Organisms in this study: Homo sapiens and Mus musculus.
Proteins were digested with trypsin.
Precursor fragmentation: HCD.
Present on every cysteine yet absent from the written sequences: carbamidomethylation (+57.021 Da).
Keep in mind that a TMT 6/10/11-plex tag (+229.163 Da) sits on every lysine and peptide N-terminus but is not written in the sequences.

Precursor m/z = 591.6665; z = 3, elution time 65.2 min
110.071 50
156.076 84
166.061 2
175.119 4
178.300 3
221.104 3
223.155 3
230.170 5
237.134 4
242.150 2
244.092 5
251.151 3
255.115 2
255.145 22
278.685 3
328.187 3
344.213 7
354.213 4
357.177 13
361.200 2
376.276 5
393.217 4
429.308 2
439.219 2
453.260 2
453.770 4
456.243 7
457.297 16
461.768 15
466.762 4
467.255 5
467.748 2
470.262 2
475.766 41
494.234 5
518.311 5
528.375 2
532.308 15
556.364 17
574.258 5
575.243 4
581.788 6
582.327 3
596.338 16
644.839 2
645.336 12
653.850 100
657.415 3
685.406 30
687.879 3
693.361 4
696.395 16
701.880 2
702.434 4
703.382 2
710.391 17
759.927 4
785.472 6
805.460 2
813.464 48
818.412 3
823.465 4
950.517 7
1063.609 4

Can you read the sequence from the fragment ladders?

The precursor is at m/z 591.6665, its charge is 3+, and its neutral mass is 1771.978 Da.

Take water plus a proton (19.018) as the start and read the y series from the C-terminus:
y1 156.076: +137.058 = H
y2 255.145: +99.069 = V
y3 354.213: +99.068 = V
y5 582.327: +228.114 = a gap consistent with D + L/I, or E + V
y7 823.465: +241.138 = a gap consistent with L/I + Q
From the final y ion to the full peptide (MH+): 949.52 = a gap (residues unknown)

The b series is read from the N-terminus and starts from a proton (1.007):
b1 344.213: +343.206 = N with the terminal +229.16
b2 457.297: +113.084 = L/I
b3 556.364: +99.067 = V
b4 685.406: +129.042 = E
b5 813.464: +128.058 = Q
b6 950.517: +137.053 = H
b7 1063.609: +113.092 = L/I

The complement of y 582.327 lies 128.06 from b 1063.609: Q

Sequence with mass gaps: NLVEQHLQ[gap 228.114]VVH. Mass does not tell L from I, so L stands for either.

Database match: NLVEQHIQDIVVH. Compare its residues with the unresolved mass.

DI accounts for the 228.114 gap (calc. 228.111).
Calculated mass 1771.978 Da; observed 1771.978 Da.

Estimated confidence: firm
Fragment ions: b9++ = 653.85, y1 = 156.08, imm(H) = 110.07, b5 = 813.46, b6++ = 475.77, b4 = 685.41, y2 = 255.15, b3 = 556.36, b8++ = 596.34, b2 = 457.30, b7++ = 532.31, internal-VEQ = 357.18, b9-NH3++ = 645.34, b6 = 950.52, b1 = 344.21, internal-QDIV = 456.24, a5 = 785.47, cleaved tag = 230.17, internal-VEQH = 494.23, internal-QD = 244.09, b6-NH3++ = 467.26, b11++ = 759.93, y2-H2O = 237.13, b6-H2O++ = 466.76, y6-NH3 = 693.36, y7 = 823.47, y3 = 354.21, b7 = 1063.61, internal-DIV = 328.19, a4 = 657.42, y5 = 582.33, internal-HI = 251.15, internal-HI-CO = 223.16, internal-IQ = 242.15, internal-LVEQ = 470.26, a3 = 528.38, b10-NH3++ = 701.88, b9-H2O++ = 644.84, y7-H2O = 805.46